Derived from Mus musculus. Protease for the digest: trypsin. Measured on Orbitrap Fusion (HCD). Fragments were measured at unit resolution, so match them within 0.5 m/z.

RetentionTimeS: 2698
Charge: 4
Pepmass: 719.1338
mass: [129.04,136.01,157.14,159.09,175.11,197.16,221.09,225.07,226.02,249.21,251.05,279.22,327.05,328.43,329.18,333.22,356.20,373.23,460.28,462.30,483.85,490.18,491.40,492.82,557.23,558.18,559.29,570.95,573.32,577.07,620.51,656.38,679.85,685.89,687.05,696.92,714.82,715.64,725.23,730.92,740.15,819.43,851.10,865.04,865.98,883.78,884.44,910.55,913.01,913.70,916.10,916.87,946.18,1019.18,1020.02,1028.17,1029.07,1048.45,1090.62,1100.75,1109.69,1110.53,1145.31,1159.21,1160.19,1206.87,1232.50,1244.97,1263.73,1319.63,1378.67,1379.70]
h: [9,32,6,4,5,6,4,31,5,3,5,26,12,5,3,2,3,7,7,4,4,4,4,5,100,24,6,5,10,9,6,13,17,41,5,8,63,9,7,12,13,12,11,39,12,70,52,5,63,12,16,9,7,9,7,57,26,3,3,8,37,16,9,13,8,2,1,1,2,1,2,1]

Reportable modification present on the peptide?
The answer is no.

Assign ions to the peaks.
y1 +R 175.11, y3 +PT 373.23, y4 +S 460.28, y5 +P 557.23, y5^2 279.22, y6 +V 656.38, y7 +Y 819.43, y9 +ND 1048.45, y10 +P 1145.31, y10^2 573.32, y23^3 883.78, y24^3 +S 913.01, b2 +HS 225.07, b8^2 492.82, b15^2 865.04, b15^3 577.07, b16^2 +P 913.70, b18^2 +ND 1028.17, b18^3 685.89, b19^2 +Y 1109.69, b19^3 740.15, b20^2 +V 1159.21, y1-18 157.14, y3-17 356.20, b6-17 725.23, b18-18^2 1019.18, b19-18^2 1100.75, a2 197.16, precursor-18^4 714.82, imm Y 136.01, y5 iso1 558.18

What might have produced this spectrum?
- HSPYRTLEPVRPPVVPNDYVPSPTR [confident]

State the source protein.
Abl interactor 2 (Abi2, P62484), residues 189 to 213.

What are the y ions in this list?
y1, y3, y4, y5, y6, y7, y9, y10, y23 and y24.

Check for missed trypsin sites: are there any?
Missed after R5; count 1.